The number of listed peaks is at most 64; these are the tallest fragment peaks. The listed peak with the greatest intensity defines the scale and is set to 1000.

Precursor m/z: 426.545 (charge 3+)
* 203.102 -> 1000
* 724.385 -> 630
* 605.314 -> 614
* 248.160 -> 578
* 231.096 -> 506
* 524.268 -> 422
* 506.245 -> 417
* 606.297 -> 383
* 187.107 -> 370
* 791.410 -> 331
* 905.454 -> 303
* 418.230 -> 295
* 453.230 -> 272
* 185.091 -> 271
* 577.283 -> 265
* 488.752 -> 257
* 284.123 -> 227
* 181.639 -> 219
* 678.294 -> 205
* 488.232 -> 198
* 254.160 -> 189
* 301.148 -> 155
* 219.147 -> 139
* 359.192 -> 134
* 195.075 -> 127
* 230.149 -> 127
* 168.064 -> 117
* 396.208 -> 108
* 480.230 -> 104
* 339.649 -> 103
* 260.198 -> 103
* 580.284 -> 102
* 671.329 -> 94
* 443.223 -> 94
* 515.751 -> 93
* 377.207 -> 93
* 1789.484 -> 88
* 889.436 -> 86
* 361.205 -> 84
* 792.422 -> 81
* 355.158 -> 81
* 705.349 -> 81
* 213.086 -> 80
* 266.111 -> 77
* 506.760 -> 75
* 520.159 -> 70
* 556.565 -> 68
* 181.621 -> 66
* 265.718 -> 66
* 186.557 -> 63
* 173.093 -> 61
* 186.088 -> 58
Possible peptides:
- TEAANK(cm)VEETK | fair
Neutral mass: 1276.613 Da
Peaks accounted for: 186.09 [int. AN]; 203.10 [a2+]; 213.09 [b2-H2O+]; 230.15 [y2-H2O+]; 231.10 [b2+]; 248.16 [y2+]; 284.12 [b3-H2O+]; 301.15 [int. NK(cm)]; 355.16 [b4-H2O+]; 359.19 [y3-H2O+]; 377.21 [y3+]; 396.21 [y6++]; 443.22 [int. AANK(cm)]; 453.23 [y7++]; 480.23 [y8-NH3++]; 488.23 [y4-H2O+]; 488.75 [y8++]; 506.25 [y4+]; 515.75 [y9-NH3++]; 524.27 [y9++]; 605.31 [y5+]; 791.41 [y6+]; 905.45 [y7+]

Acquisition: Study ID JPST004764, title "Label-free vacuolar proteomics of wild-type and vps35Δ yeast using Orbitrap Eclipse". The sample is from Saccharomyces cerevisiae. Sample conditions: strain: BY4741; material: isolated vacuoles; genotype: vps35 deletion; time: stationary phase. The protease here was trypsin. Peptides were fragmented with HCD and the spectra were recorded on Orbitrap Eclipse.